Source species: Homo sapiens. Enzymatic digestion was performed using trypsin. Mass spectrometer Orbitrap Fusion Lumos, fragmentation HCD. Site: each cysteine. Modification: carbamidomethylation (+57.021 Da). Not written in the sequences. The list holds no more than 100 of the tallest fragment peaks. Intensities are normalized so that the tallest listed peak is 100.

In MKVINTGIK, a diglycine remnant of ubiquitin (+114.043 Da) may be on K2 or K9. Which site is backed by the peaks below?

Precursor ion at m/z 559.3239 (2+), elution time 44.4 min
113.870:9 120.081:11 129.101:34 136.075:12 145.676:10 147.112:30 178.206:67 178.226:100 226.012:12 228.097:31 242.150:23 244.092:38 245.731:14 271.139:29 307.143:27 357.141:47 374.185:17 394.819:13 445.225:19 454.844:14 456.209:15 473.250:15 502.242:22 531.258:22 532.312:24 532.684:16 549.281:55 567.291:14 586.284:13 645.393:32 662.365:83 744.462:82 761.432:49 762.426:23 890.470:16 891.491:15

The ions y1 at 147.112, y6 at 645.393 and y7 at 744.462 fit K2 and not K9. The modification is located at K2, i.e. MK[+114.0429]VINTGIK.

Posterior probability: 98%
Fragment annotation:
147.112	y1
532.312	y5
645.393	y6
744.462	y7
374.185	b2
473.250	b3
129.101	y1-18